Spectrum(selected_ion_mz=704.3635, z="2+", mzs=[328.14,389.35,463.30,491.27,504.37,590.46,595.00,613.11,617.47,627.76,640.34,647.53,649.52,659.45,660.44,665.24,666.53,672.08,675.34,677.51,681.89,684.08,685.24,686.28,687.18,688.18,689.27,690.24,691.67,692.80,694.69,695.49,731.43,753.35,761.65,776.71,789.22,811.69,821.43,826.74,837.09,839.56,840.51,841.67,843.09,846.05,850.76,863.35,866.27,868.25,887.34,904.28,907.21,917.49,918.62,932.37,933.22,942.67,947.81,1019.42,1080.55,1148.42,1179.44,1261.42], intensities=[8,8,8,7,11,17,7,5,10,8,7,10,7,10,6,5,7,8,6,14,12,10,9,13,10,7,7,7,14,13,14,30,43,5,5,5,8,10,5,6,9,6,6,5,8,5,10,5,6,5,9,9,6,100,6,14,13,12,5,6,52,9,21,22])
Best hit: LDVYWNLDEIK [secure]
Mods: none | Monoisotopic mass: 1406.7082 Da | Explained intensity: 53% | Cleavages seen: 9 of 10 | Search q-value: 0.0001
Fragment assignments: b3 (328.14), y3 (389.35), a4 (463.30), b4 (491.27), y4 (504.37), y9 2+ (590.46), y5 (617.47), b5-H2O (659.45), b5 (677.51), p-H2O 2+ (695.49), y6 (731.43), b7-NH3 (887.34), b7 (904.28), y7 (917.49), y7 iso1 (918.62), b8 (1019.42), y8 (1080.55), b9 (1148.42), y9 (1179.44), b10 (1261.42)

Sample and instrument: Organisms in this study: Bathymodiolus thermophilus and Bathymodiolus azoricus. The protein sample was treated with trypsin for digestion. Fragment m/z values are accurate only to about 0.5.